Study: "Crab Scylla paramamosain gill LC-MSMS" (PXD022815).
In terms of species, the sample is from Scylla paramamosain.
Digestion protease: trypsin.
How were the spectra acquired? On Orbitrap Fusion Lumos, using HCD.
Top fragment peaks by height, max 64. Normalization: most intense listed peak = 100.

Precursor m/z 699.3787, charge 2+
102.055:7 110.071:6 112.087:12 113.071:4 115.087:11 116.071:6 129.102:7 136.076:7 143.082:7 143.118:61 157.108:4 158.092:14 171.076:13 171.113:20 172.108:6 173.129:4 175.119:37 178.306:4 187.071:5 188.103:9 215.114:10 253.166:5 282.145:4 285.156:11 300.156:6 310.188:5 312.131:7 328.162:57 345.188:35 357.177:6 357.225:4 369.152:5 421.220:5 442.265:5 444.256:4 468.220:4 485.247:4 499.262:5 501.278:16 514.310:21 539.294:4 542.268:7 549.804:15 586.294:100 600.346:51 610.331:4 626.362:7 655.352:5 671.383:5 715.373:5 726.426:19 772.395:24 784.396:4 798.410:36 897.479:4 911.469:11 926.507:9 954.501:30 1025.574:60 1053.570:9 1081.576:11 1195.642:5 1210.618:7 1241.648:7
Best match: GIEGLRGDVGVP(ox)GR
Confidence: 0.75
Alternatives: none
Labelled peaks: 143.118 (a(2)), 1025.574 (a(11)), 328.162 (y(3)-NH3), 600.346 (y(6)), 175.119 (y(1)), 798.410 (b(8)), 345.188 (y(3)), 954.501 (b(10)), 772.395 (y(8)), 171.113 (b(2)), 501.278 (y(5)), 549.804 (y(11)++), 158.092 (y(1)-NH3), 171.076 (int(P(ox)G)), 112.087 (R-NH3 immonium), 1081.576 (y(11)-NH3), 911.469 (y(9)-NH3), 215.114 (y(2)-NH3), 1053.570 (b(11)), 926.507 (a(10)), 1210.618 (y(12)-NH3), 102.055 (E immonium), 626.362 (b(6)), 143.082 (int(P(ox)G-CO)), 300.156 (b(3)), 357.177 (b(4)), 187.071 (int(EG)), 715.373 (y(7)), 444.256 (y(4)), 282.145 (b(3)-H2O), 157.108 (y(1)-H2O), 897.479 (b(9))